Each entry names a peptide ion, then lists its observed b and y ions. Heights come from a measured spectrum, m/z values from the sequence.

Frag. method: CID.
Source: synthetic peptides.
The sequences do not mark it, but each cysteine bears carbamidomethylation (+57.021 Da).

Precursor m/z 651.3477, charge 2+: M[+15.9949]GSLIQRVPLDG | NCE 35
    205.064 2 = b2
    292.096 2 = b3
    304.150 2 = y3
    401.203 54 = y4
    401.716 8 = b7++
    405.180 4 = b4
    449.261 3 = y8++
    451.250 5 = b8++
    499.776 11 = b9++
    500.271 12 = y5
    505.803 3 = y9++
    518.264 9 = b5
    549.319 2 = y10++
    556.318 44 = b10++
    577.830 10 = y11++
    613.832 55 = b11++
    656.373 2 = y6
    784.431 20 = y7
    802.424 9 = b7
    897.515 8 = y8
    901.492 100 = b8
    998.545 1 = b9
    1010.599 4 = y9
    1097.631 2 = y10
    1111.629 1 = b10
    1154.653 2 = y11

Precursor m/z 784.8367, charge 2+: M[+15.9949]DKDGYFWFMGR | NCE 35
    232.140 3 = y2
    263.070 3 = b2
    363.181 12 = y3
    391.165 9 = b3
    506.192 34 = b4
    510.249 47 = y4
    563.213 6 = b5
    589.758 6 = y9++
    653.805 91 = y10++
    669.270 6 = b10++
    696.329 59 = y5
    697.781 16 = b11++
    711.319 12 = y11++
    726.276 22 = b6
    843.397 69 = y6
    873.345 12 = b7
    1006.460 19 = y7
    1059.424 16 = b8
    1063.482 100 = y8
    1178.509 84 = y9
    1206.492 6 = b9
    1306.604 3 = y10
    1337.533 6 = b10

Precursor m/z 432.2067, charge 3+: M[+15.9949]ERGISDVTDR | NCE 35
    175.119 6 = y1
    196.100 2 = y3++
    245.635 10 = y4++
    277.085 1 = b2
    290.146 9 = y2
    302.150 16 = b5++
    303.148 6 = y5++
    345.666 17 = b6++
    346.664 33 = y6++
    391.194 100 = y3
    403.179 48 = b7++
    452.713 32 = b8++
    490.262 35 = y4
    503.237 7 = b9++
    509.767 4 = y9++
    560.751 2 = b10++
    574.289 4 = y10++
    603.292 34 = b5
    605.289 24 = y5
    690.324 9 = b6
    692.321 21 = y6
    805.405 20 = y7

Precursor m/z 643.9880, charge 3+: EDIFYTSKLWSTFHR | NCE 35
    245.077 4 = b2
    312.178 8 = y2
    324.167 3 = y5++
    358.161 5 = b3
    417.206 8 = y6++
    459.246 13 = y3
    473.748 2 = y7++
    505.229 2 = b4
    537.796 3 = y8++
    549.279 1 = b9++
    560.294 9 = y4
    581.312 17 = y9++
    631.836 100 = y10++
    647.326 6 = y5
    668.293 3 = b5
    685.835 1 = b11++
    713.367 78 = y11++
    769.340 3 = b6
    786.902 68 = y12++
    833.405 11 = y6
    843.444 25 = y13++
    878.422 5 = b14++
    900.957 3 = y14++
    946.489 2 = y7
    984.467 2 = b8
    1097.551 3 = b9

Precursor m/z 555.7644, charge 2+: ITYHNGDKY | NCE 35
    182.081 16 = y1
    215.139 16 = b2
    310.176 16 = y2
    315.156 3 = b5++
    343.666 3 = b6++
    367.167 10 = y6++
    378.202 3 = b3
    401.180 1 = b7++
    425.203 4 = y3
    448.698 72 = y7++
    465.227 100 = b8++
    482.225 13 = y4
    499.222 71 = y8++
    515.261 23 = b4
    596.267 35 = y5
    629.304 9 = b5
    686.326 4 = b6
    733.326 35 = y6
    801.353 55 = b7
    896.390 57 = y7
    929.448 26 = b8
    997.437 13 = y8

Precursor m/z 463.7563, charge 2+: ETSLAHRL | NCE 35
    231.098 8 = b2
    248.653 4 = y4++
    288.203 29 = y2
    305.195 9 = y5++
    318.130 7 = b3
    348.711 88 = y6++
    398.209 100 = b7++
    399.235 76 = y7++
    425.262 85 = y3
    431.214 21 = b4
    496.299 86 = y4
    502.251 6 = b5
    609.383 22 = y5
    639.310 14 = b6
    696.415 46 = y6
    795.411 7 = b7
    797.463 2 = y7

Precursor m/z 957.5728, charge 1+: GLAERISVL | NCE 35
    371.193 3 = b4
    527.294 31 = b5
    587.388 47 = y5
    640.378 6 = b6
    716.430 3 = y6
    727.410 29 = b7
    787.467 3 = y7
    826.478 100 = b8
    900.551 3 = y8

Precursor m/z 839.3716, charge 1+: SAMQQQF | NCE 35
    290.117 2 = b3
    418.175 10 = b4
    422.203 7 = y3
    546.234 59 = b5
    550.262 6 = y4
    674.293 100 = b6

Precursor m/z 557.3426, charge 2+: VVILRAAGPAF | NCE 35
    199.144 10 = b2
    237.123 2 = y2
    312.228 5 = b3
    326.729 1 = b6++
    334.176 19 = y3
    345.190 2 = y7++
    391.198 70 = y4
    425.312 10 = b4
    439.285 7 = b9++
    458.274 39 = y9++
    462.235 12 = y5
    474.803 36 = b10++
    507.808 4 = y10++
    533.272 12 = y6
    581.413 8 = b5
    652.450 8 = b6
    689.373 18 = y7
    723.488 100 = b7
    780.509 36 = b8
    802.457 16 = y8
    915.541 37 = y9
    948.599 6 = b10

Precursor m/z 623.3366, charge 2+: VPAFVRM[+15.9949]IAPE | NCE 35
    245.113 42 = y2
    316.150 8 = y3
    415.234 3 = b4
    416.223 3 = y7++
    465.765 5 = b8++
    501.284 17 = b9++
    514.302 4 = b5
    525.276 3 = y9++
    549.810 6 = b10++
    573.802 16 = y10++
    576.270 2 = y5
    670.404 1 = b6
    732.371 4 = y6
    817.439 2 = b7
    831.439 7 = y7
    930.523 17 = b8
    978.508 4 = y8
    1001.560 100 = b9
    1049.545 4 = y9